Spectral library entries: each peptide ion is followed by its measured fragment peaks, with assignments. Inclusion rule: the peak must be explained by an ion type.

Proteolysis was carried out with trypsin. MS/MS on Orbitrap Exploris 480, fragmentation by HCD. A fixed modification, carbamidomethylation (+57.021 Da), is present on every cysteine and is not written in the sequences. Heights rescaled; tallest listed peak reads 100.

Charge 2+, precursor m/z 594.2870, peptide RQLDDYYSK
101.107 Th, 5 <K immonium>;
129.102 Th, 93 <y1-H2O>;
130.086 Th, 33 <y1-NH3>;
136.076 Th, 100 <Y immonium>;
147.113 Th, 60 <y1>;
216.134 Th, 18 <y2-H2O>;
234.144 Th, 65 <y2>;
397.208 Th, 13 <y3>;
513.278 Th, 17 <b4>;
560.270 Th, 21 <y4>;
585.281 Th, 21 <p-H2O++>;
610.297 Th, 6 <b5-H2O>;
611.278 Th, 5 <b5-NH3>;
628.305 Th, 72 <b5>;
675.297 Th, 8 <y5>;
791.367 Th, 71 <b6>;
926.436 Th, 32 <a7>;
954.431 Th, 61 <b7>;
1013.467 Th, 11 <a8>;
1023.451 Th, 9 <b8-H2O>;
1041.463 Th, 29 <b8>
Assignment confidence: very high, 99%

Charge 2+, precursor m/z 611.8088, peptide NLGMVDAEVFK
104.053 Th, 7 <M immonium>;
120.081 Th, 17 <F immonium>;
129.102 Th, 19 <y1-H2O>;
130.086 Th, 7 <y1-NH3>;
147.112 Th, 15 <y1>;
200.139 Th, 100 <a2>;
228.134 Th, 39 <b2>;
285.155 Th, 19 <b3>;
294.181 Th, 11 <y2>;
393.249 Th, 7 <y3>;
415.180 Th, 6 <int. VDAE>;
593.329 Th, 9 <y5>;
708.355 Th, 19 <y6>;
807.423 Th, 25 <y7>;
938.463 Th, 13 <y8>;
995.485 Th, 80 <y9>
Assignment confidence: very high, 99%